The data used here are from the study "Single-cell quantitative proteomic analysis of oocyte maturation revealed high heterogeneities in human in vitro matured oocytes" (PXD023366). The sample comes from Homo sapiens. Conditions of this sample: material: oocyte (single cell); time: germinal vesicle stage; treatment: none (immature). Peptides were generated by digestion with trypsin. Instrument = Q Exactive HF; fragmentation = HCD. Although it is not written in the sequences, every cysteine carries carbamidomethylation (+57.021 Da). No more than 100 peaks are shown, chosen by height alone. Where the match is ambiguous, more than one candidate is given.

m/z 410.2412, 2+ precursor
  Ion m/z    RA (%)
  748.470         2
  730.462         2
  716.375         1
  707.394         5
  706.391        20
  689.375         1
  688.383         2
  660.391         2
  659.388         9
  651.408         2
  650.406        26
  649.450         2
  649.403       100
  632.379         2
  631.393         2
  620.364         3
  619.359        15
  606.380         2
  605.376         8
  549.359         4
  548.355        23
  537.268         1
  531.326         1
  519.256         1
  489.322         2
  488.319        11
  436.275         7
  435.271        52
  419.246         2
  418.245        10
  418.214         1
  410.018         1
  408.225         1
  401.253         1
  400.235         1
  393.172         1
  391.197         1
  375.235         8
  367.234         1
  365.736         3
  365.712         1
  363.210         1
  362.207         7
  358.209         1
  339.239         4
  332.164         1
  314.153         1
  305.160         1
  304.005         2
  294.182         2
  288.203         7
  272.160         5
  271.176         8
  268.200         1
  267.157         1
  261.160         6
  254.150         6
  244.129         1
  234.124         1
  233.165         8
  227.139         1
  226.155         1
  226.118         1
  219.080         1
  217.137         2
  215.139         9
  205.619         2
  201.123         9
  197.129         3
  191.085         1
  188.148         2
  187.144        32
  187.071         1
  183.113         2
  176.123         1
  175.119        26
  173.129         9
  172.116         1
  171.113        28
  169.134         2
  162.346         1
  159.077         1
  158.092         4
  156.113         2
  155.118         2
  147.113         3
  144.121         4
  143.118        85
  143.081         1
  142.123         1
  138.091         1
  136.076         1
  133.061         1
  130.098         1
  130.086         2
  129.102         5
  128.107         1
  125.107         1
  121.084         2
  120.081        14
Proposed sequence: LSMLSIR (confidence 0.99)
Mods: none | Chemical formula: C35H66N10O10S | Monoisotopic mass: 818.4684 Da | Source protein: Leucine-rich repeat protein SHOC-2 (SHOC2, Q9UQ13) | Location: 217-223 | Neutral mass: 818.468 Da | Order not fixed by the main ion series: none
Annotated peaks: 158.092: y1-NH3, 173.129: a2, 175.119: y1, 176.123: y1 isotope, 183.113: b2-H2O, 201.123: b2, 271.176: y2-NH3, 288.203: y2, 314.153: b3-H2O, 332.164: b3, 358.209: y3-NH3, 375.235: y3, 488.319: y4, 489.322: y4 isotope, 619.359: y5, 620.364: y5 isotope, 688.383: y6-H2O, 706.391: y6, 707.394: y6 isotope